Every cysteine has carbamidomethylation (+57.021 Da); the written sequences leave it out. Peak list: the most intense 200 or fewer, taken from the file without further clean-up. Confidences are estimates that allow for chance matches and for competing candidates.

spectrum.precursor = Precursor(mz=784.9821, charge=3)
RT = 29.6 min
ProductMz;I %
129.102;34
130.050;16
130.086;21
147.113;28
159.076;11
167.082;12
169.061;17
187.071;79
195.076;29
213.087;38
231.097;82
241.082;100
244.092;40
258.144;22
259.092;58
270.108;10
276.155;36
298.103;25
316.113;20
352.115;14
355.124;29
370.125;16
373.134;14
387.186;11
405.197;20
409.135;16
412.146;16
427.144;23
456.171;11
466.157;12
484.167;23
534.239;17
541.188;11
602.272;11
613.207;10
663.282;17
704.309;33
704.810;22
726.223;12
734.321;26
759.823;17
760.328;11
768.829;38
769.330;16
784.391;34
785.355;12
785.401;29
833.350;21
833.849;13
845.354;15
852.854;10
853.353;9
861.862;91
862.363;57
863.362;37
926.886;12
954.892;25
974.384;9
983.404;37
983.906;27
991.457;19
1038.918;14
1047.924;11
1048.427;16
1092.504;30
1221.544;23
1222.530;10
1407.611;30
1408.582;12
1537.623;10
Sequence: EEEGGEGEEGEETKEAEEEEK
Estimated probability: 0.99
Formula: C92H141N23O49; Error: -0.2 ppm; Matched intensity: 77%; Bond coverage: 16 of 20; From protein: Neurofilament light polypeptide (NEFL, P07196); Location: 508-528; Observed mass: 2351.924 Da
Explained peaks:
y1-H2O 129.102
y1-NH3 130.086
y1 147.113
internal EG-CO 159.076
internal EG-H2O 169.061
internal EG 187.071
a2 231.097
b2-H2O 241.082
internal EGG 244.092
y2-H2O 258.144
b2 259.092
y2 276.155
internal EEG-H2O 298.103
internal EEG 316.113
b3-H2O 370.125
internal EEGG 373.134
y3-H2O 387.186
y3 405.197
b4-H2O 427.144
b5-H2O 484.167
y4 534.239
y10-H2O++ 602.272
b6-H2O 613.207
y5 663.282
y12++ 704.309
y12++ isotope 704.810
y6 734.321
y13-H2O++ 759.823
y13-H2O++ isotope 760.328
y13++ 768.829
y13++ isotope 769.330
y14++ 833.350
y14++ isotope 833.849
y7-H2O 845.354
y15-H2O++ 852.854
y15-H2O++ isotope 853.353
y15++ 861.862
y15++ isotope 862.363
y17++ 954.892
y18++ 983.404
y18++ isotope 983.906
y8 991.457
y19-H2O++ 1038.918
y19++ 1047.924
y19++ isotope 1048.427
y9 1092.504
y10 1221.544
y12 1407.611

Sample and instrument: The sample is from Homo sapiens. The sample: clinical group: histologically normal; time: adult; material: spinal cord; extract: SDS-PAGE gel protein fractionation; method: gel fractionation, LTQ Orbitrap Elite; fraction: 11. Which fragmentation method? HCD.